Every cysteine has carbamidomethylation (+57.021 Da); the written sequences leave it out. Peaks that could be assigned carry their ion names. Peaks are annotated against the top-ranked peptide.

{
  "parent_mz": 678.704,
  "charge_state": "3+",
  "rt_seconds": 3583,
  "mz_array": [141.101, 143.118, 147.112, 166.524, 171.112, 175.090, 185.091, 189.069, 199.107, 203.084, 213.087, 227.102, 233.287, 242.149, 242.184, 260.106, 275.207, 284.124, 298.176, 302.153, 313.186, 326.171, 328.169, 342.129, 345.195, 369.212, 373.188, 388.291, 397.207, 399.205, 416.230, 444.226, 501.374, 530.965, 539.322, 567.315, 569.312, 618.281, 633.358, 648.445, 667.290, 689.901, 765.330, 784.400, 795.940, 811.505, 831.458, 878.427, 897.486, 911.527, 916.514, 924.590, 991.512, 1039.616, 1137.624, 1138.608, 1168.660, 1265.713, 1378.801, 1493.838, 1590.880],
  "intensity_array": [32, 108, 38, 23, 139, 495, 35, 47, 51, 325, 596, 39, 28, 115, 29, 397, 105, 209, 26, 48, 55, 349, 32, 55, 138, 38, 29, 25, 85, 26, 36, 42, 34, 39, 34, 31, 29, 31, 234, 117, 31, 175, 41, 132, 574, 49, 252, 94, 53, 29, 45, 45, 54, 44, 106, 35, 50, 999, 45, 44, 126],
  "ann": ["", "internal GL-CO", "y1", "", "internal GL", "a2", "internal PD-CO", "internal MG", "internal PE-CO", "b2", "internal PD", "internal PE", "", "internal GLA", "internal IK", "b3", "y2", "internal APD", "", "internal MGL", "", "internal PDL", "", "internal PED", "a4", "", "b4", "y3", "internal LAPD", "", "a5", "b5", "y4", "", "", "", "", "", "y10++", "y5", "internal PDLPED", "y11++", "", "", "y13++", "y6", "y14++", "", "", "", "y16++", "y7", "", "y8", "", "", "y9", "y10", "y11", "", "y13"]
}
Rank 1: AMGLAPDLPEDLYFLIKK 99%
Molecular formula: C96H152N20O26S | Explained intensity: 86% | Bond coverage: 15 of 17

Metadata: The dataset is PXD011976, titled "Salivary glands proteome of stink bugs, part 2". In terms of species, the sample is from Nezara viridula. Salivary gland proteomes of two phytophagous stink bugs, the invasive brown marmorated stink bug and the native southern green stink bug, were characterised by LC-MS/MS to compare salivary protein functions relevant to plant-insect interactions. This part of the dataset holds the southern green stink bug sample. Digested with trypsin. Spectra were acquired on Q Exactive Plus.